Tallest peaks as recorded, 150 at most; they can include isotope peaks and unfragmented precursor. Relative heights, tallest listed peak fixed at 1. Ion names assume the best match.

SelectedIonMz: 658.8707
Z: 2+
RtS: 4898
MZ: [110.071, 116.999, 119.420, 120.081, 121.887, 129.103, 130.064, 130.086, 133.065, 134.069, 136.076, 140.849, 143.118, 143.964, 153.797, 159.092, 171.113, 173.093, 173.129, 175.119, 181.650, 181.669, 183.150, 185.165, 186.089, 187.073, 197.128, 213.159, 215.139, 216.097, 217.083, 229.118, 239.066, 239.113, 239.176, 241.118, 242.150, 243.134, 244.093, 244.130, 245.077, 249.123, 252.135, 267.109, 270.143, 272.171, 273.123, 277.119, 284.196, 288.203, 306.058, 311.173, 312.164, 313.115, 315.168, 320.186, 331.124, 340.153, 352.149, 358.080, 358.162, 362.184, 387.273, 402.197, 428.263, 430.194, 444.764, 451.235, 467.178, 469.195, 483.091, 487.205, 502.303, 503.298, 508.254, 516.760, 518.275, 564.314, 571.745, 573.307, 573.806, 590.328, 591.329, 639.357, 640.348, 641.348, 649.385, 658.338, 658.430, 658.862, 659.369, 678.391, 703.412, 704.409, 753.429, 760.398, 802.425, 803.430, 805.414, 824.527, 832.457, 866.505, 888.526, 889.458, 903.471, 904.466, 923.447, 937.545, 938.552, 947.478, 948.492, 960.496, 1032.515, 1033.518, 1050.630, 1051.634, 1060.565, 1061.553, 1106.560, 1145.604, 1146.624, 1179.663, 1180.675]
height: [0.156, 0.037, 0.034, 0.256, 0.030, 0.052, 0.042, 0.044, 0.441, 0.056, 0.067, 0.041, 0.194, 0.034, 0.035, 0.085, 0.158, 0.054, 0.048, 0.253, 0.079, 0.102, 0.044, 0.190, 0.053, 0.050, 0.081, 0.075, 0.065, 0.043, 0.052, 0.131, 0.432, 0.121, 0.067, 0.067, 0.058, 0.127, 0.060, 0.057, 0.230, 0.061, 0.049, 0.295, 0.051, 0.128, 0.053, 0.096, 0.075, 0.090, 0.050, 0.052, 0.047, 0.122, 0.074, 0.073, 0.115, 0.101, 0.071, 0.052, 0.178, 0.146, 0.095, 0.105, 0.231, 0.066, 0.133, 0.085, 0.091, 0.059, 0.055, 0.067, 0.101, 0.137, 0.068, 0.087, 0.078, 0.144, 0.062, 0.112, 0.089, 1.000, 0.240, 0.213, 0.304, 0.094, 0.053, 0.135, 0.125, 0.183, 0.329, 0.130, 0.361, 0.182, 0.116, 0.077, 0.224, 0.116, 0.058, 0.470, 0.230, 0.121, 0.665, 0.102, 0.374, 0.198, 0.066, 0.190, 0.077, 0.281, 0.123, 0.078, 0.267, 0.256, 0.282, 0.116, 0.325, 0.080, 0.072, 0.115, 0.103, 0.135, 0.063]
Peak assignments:
175.12: y_1 +R
428.26: y_4 +VPG
640.35: y_6 +PD
753.43: y_7 +L
866.51: y_8 +L
937.55: y_9 +A
1050.63: y_10 +L
1179.66: y_11 +E
267.11: b_2 +HE
451.24: b_4 +LA
564.31: b_5 +L
312.16: y_3-NH3
362.18: b_3-H2O
239.11: a_2
110.07: imm H
641.35: y_6 M+1
938.55: y_9 M+1
1051.63: y_10 M+1
1180.68: y_11 M+1
ID: HELALLPDVPGR (prob. 0.99)
Formula: C59H97N17O17 | Error: +1.5 ppm | Explained intensity: 18% | Cleavages seen: 8 of 11 | Species: Mycobacterium tuberculosis | Neutral mass: 1315.727 Da
Likely also present: GLLETYHDVLR, charge 2, m/z 658.35; its peaks: b_2 171.11, b_3 284.20, y_2 288.20, y_3 387.27, y_4 502.30, y_5 639.36, y_6 802.43, y_7 903.47, y_8 1032.52

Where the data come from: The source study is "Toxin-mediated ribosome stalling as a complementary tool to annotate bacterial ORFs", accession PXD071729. The origin of the sample is Mycobacterium tuberculosis H37Rv. Digestion: trypsin. Data acquired on Orbitrap Eclipse.